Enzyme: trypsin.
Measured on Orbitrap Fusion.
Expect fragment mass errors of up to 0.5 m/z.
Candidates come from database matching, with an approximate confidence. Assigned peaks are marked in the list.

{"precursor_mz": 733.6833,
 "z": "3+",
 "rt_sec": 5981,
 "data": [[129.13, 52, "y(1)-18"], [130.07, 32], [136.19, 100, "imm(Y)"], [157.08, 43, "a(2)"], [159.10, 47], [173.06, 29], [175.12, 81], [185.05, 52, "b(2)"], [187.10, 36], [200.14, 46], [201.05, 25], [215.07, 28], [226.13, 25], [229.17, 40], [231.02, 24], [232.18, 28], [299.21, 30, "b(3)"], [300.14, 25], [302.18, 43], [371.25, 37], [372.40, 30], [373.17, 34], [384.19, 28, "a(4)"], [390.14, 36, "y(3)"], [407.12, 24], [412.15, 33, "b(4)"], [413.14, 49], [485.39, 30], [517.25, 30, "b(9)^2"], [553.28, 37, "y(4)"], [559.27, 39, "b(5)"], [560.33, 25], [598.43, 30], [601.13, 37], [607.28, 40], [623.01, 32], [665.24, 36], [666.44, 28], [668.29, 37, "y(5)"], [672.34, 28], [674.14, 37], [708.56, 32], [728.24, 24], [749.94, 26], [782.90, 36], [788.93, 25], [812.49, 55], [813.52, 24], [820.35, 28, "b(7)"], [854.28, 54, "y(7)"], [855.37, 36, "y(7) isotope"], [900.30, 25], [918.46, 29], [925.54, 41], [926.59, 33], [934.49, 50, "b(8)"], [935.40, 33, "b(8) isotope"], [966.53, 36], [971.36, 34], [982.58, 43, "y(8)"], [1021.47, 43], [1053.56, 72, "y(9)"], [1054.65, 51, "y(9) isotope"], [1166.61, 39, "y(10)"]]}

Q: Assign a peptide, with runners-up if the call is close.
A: SPNIFFNNVLAQADDYQDK
Estimated probability: 99%